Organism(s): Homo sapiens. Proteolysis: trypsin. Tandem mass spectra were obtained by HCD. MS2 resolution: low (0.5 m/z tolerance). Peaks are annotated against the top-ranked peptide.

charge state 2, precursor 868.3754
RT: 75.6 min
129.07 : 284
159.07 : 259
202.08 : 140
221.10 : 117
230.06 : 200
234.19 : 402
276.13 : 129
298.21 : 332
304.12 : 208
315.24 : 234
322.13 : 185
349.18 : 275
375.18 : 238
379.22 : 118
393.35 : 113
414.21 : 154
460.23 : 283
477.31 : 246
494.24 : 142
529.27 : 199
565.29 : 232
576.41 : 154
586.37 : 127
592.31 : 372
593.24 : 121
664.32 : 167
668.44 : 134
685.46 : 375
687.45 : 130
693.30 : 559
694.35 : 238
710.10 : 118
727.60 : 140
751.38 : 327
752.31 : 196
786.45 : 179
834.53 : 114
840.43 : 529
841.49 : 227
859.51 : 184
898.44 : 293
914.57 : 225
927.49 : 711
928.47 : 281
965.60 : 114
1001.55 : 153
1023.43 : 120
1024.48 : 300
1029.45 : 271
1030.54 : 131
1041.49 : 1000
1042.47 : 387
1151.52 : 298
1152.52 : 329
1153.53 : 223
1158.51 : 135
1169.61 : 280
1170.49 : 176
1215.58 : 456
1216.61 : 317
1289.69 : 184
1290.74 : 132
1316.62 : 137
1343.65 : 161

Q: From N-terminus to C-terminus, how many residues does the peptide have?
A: Length: 16 residues.

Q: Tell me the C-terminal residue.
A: R = arginine.

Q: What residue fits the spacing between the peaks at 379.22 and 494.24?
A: The peaks are 115.02 apart, matching aspartate (D) with residue mass 115.03.

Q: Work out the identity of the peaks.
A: 379.22 (y3 +M[+15.9949]GR); 494.24 (y4 +D); 565.29 (y5 +A); 664.32 (y6 +V); 751.38 (y7 +S); 898.44 (y8 +F); 1029.45 (y9 +M); 1158.51 (y10 +E); 1215.58 (y11 +G); 1343.65 (y12 +Q); 221.10 (b2 +GY); 322.13 (b3 +T); 393.35 (b4 +A); 304.12 (b3-H2O); 375.18 (b4-H2O); 859.51 (precursor-H2O 2+); 752.31 (y7 isotope); 1030.54 (y9 isotope); 1216.61 (y11 isotope)

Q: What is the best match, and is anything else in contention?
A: GYTAQGEMFSVADM[+15.9949]GR 99%

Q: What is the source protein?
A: Actin maturation protease (ACTMAP, Q5BKX5), residues 163 to 178.

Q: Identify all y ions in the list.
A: y3, y4, y5, y6, y7, y8, y9, y10, y11 and y12.

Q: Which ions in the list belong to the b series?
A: b2, b3 and b4.